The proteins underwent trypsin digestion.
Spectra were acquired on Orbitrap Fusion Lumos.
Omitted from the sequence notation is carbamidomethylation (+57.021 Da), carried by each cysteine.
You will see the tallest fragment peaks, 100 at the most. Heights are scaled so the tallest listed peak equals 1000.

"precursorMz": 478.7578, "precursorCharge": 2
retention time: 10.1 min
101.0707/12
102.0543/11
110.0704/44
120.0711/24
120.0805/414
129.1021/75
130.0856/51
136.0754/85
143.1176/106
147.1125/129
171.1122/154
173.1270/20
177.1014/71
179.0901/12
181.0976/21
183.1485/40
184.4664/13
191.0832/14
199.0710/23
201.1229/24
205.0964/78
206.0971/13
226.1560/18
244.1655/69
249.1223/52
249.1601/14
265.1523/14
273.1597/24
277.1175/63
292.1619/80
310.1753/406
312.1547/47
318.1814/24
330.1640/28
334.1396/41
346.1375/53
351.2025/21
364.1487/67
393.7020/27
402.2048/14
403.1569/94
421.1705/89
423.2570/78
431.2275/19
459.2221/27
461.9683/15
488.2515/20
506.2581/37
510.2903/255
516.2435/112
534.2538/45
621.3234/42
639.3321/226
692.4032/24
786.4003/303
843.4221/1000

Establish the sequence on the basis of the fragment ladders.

Precursor neutral mass is 955.501 Da (m/z 478.7578, charge state 2+).

Start at 19.018 (water plus a proton) and follow the y series from the C-terminus:
y1 147.1125: +128.0947 = K
y2 310.1753: +163.0628 = Y
y3 423.2570: +113.0817 = L/I
y4 510.2903: +87.0333 = S
y5 639.3321: +129.0418 = E
y6 786.4003: +147.0682 = F
y7 843.4221: +57.0218 = G
Beyond the last y ion, up to the whole peptide (MH+): 113.09 = L/I

b ladder, read from the N-terminal end, beginning with a proton (1.007):
b2 171.1122: +170.1049 = a gap (could be A + V, or G + L/I, in either order)
b3 318.1814: +147.0692 = F
b5 534.2538: +216.0724 = a gap (could be D + T, or E + S, in either order)
What remains between the final b ion and the whole peptide (MH+, less water)? 404.24 = residues not identified by this step

We match the spectrum to LGFESIYK, calculated mass 955.501 Da. These steps cannot tell L from I.

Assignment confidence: 0.99
Assigned peaks:
y7 843.4221
F immonium 120.0805
y2 310.1753
y6 786.4003
y4 510.2903
y5 639.3321
b2 171.1122
y1 147.1125
b5-H2O 516.2435
a2 143.1176
int(GFES) 421.1705
Y immonium 136.0754
y2-H2O 292.1619
int(GF) 205.0964
y3 423.2570
y1-H2O 129.1021
int(GF-CO) 177.1014
int(FES) 364.1487
int(FE) 277.1175
int(FES-H2O) 346.1375
int(FE-CO) 249.1223
y1-NH3 130.0856
int(ESI-H2O) 312.1547
b5 534.2538
y5-H2O 621.3234
int(GFE) 334.1396
a5 506.2581
int(ESI) 330.1640
y6^2+ 393.7020
int(SI) 201.1229
b3 318.1814
int(SI-CO) 173.1270
E immonium 102.0543